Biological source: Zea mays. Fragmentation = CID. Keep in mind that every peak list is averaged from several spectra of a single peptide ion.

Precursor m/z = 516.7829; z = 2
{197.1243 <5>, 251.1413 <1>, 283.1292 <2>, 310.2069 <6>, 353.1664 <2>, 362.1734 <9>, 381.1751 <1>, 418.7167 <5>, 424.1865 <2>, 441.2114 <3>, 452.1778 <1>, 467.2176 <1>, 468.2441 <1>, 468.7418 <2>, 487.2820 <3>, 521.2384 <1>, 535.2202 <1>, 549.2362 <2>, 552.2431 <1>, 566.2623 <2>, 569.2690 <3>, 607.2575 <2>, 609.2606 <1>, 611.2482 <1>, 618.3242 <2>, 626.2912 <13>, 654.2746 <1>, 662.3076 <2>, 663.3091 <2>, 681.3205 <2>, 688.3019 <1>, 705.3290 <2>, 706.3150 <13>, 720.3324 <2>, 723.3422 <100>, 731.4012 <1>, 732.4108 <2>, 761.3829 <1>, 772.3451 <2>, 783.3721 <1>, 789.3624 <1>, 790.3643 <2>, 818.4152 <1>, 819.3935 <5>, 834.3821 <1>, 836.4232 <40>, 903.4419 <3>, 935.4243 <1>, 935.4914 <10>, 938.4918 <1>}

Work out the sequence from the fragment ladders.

Since the precursor at m/z 516.7829 has charge 2+, its neutral mass is 1031.551 Da.

Start at 19.018 (water plus a proton) and follow the y series from the C-terminus:
y(n) 441.2114: +422.1936 = unidentified residues
y(n) 569.2690: +128.0576 = Q
y(n) 626.2912: +57.0222 = G
y(n) 723.3422: +97.0510 = P
y(n) 836.4232: +113.0810 = L/I
y(n) 935.4914: +99.0682 = V
Interval from the last y ion to the full peptide (MH+): 97.07 = P

b series, N-terminal end first, starting from the mass of a proton (1.007):
b2 197.1243: +196.1170 = a gap consistent with P + V
b3 310.2069: +113.0826 = L/I

These steps get as far as PVLPGQ<gap 422.1936>, leaving the gaps open. L is written for L/I.

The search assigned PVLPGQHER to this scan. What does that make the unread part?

422.1936 = HER (calculated 422.203)
Total: 1031.551 Da calculated, 1031.551 Da from the precursor.

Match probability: 0.99
Explained peaks:
  441.2114 y3+
  569.2690 y4+
  626.2912 y5+
  723.3422 y6+
  362.1734 y6++
  836.4232 y7+
  418.7167 y7++
  935.4914 y8+
  468.2441 y8++
  197.1243 b2+
  310.2069 b3+
  424.1865 y3-NH3+
  552.2431 y4-NH3+
  609.2606 y5-NH3+
  705.3290 y6-H2O+
  706.3150 y6-NH3+
  353.1664 y6-H2O++
  818.4152 y7-H2O+
  819.3935 y7-NH3+
  452.1778 internal-GQHE
  549.2362 internal-PGQHE